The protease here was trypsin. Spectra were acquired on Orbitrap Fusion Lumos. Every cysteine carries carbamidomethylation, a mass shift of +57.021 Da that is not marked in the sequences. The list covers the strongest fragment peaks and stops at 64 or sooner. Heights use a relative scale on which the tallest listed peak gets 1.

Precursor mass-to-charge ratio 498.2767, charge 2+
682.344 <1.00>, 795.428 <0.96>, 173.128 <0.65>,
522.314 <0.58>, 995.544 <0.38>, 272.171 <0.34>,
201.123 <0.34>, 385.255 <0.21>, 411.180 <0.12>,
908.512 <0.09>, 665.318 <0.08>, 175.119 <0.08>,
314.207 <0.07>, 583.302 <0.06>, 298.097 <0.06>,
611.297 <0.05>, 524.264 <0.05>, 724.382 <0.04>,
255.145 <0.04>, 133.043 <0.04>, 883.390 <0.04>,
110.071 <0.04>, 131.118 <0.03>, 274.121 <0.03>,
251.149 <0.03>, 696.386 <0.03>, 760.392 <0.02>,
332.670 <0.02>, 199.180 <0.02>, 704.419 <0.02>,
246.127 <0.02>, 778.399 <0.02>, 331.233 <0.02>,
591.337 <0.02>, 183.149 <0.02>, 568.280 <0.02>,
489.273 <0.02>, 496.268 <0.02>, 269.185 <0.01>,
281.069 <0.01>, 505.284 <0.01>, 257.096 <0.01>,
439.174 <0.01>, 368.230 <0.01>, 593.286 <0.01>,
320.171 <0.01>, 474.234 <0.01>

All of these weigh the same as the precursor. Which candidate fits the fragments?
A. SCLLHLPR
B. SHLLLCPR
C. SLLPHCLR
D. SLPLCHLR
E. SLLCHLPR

Chosen: E (SLLCHLPR). How many b and y ions match? 8 for A, 4 for B, 6 for C, 4 for D and 12 for E.

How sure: 99%
Peaks accounted for: 682.344 (y5), 795.428 (y6), 173.128 (a2), 522.314 (y4), 995.544 (parent), 272.171 (y2), 201.123 (b2), 385.255 (y3), 411.180 (int. LCH), 908.512 (y7), 665.318 (y5-NH3), 175.119 (y1), 314.207 (b3), 583.302 (a5), 298.097 (int. CH), 611.297 (b5), 524.264 (int. LLCH), 724.382 (b6), 255.145 (y2-NH3), 133.043 (imm(C(cam))), 110.071 (imm(H)), 274.121 (int. LC), 251.149 (int. HL), 696.386 (a6), 246.127 (int. LC-CO), 778.399 (y6-NH3), 489.273 (parent-H2O²⁺), 505.284 (y4-NH3), 368.230 (y3-NH3), 593.286 (b5-H2O), 474.234 (b4)